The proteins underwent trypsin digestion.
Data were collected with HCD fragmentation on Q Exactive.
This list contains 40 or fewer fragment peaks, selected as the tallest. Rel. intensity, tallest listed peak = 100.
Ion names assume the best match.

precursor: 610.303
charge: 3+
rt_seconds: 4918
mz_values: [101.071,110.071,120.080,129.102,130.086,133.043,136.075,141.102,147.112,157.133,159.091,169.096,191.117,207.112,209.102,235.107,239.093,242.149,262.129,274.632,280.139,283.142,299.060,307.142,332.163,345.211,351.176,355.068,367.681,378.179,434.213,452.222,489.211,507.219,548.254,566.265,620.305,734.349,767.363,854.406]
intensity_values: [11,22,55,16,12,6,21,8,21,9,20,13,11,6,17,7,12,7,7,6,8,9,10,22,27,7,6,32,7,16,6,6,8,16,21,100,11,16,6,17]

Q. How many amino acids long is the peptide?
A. Residues: 17.

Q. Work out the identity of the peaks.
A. imm(Q) = 101.071, imm(H) = 110.071, imm(F) = 120.080, y1-H2O = 129.102, y1-NH3 = 130.086, imm(C(cam)) = 133.043, internal PA-CO = 141.102, y1 = 147.112, internal PA = 169.096, internal SF-CO = 207.112, b2 = 209.102, internal SF = 235.107, internal LQ = 242.149, b3-H2O = 262.129, b6-H2O(2+) = 274.632, b3 = 280.139, y2 = 307.142, b7(2+) = 332.163, b4 = 351.176, b8(2+) = 367.681, y3 = 378.179, b5-H2O = 434.213, b5 = 452.222, y4-H2O = 489.211, y4 = 507.219, b6-H2O = 548.254, b6 = 566.265, y5 = 620.305, b8 = 734.349, y7 = 854.406

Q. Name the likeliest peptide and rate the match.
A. HAAATNPALQSFIEAC[Carbamidomethyl]K
Reliability: 99%

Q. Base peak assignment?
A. The ion b6 accounts for m/z 566.265: the first 6 residues (HAAATN), charge 1+.

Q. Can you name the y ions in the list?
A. y1, y2, y3, y4, y5 and y7.

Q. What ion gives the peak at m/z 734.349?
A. The peak at m/z 734.349 is b8: the first 8 residues (HAAATNPA), charge 1+.

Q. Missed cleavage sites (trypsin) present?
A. No.